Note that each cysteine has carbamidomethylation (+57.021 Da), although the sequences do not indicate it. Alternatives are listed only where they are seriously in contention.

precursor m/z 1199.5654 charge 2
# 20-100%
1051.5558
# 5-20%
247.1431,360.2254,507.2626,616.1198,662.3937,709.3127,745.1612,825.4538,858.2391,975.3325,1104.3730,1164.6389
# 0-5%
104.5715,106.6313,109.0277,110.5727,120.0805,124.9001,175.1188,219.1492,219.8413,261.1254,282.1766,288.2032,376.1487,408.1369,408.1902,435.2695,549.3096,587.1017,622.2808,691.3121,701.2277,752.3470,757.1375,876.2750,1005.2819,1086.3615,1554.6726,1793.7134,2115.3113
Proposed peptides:
#1 DLIMDN[Deamidated]CEELIPEYLNFIR (confidence 0.85)
Modifications: deamidation on N6
Formula: C106H164N24O35S2
Monoisotopic mass: 2397.1232 Da
Error: -2.9 ppm
Explained intensity: 60%
Bond coverage: 8 of 18
From protein: Putative heat shock protein HSP 90-alpha A4 (HSP90AA4P, Q58FG1)
Location: 172-190
Species: Homo sapiens
Precursor neutral mass: 2397.116 Da
Order not fixed by the main ion series: D1-L10, P12-E13
Explained peaks: {"imm F": 120.0805, "y1": 175.1188, "y2": 288.2032, "y3": 435.2695, "y4": 549.3096, "y5": 662.3937, "y6": 825.4538, "b8-NH3": 975.3325, "y8": 1051.5558, "b9-NH3": 1104.3730, "y9": 1164.6389}

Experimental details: This sample is of Homo sapiens origin. Sample conditions: strain: primary erythroid progenitor (CFU-E) cells; material: whole cell lysate; clinical group: healthy donor; treatment: unstimulated, growth factor deprived; method: label-free LC-MS/MS, Q Exactive. enzyme=trypsin. Precursor fragmentation: HCD.